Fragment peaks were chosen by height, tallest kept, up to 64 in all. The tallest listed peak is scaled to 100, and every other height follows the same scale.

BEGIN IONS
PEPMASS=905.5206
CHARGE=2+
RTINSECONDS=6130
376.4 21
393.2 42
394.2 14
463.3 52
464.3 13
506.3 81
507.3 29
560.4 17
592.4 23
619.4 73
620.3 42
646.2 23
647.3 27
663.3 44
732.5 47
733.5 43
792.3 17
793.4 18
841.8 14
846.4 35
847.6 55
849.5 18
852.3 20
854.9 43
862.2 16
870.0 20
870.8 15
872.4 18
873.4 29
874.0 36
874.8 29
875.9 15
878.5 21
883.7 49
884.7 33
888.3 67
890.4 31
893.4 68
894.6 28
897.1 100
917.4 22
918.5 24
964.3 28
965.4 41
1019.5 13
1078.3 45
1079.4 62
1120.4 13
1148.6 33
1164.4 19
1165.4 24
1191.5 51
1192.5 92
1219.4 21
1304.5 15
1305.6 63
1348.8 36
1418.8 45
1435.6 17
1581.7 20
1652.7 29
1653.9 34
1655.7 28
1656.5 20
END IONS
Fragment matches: 376.4 is y1, 463.3 is y2, 592.4 is y3, 663.3 is y4, 792.3 is y5, 893.4 is y6, 964.3 is y7, 1078.3 is y8, 1191.5 is y9, 1304.5 is y10, 393.2 is b1, 506.3 is b2, 619.4 is b3, 732.5 is b4, 846.4 is b5, 917.4 is b6, 646.2 is y4-17, 394.2 is b1 iso1, 464.3 is y2 iso1, 507.3 is b2 iso1, 894.6 is y6 iso1
Putative peptide: [TMT6plex]-YLILNATQ[Deamidated]AESK[TMT6plex]
Posterior probability: 0.90
Chemical formula: C76[13C]8H138N16[15N]2O25
Precursor error: -1.3 ppm
Cleavages seen: 11 of 11
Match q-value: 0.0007
Neutral mass: 1809.027 Da
Order not shown by the fragments: none

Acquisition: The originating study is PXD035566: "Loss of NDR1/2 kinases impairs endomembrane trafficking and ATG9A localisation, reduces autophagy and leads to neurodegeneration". Species of origin: Mus musculus. The sample: strain: C57BL/6J background; material: hippocampus; time: postnatal day 20; extract: total proteome (phospho-enrichment flow-through), high-pH reversed-phase fraction; tmt mix: 5 control and 5 Ndr1/2 double knockout hippocampi; fraction: high-pH fraction 4. Digestion protease: trypsin. Fragment spectra were generated by CID and measured on Orbitrap Eclipse. Fragments were measured at unit resolution, so match them within 0.5 m/z.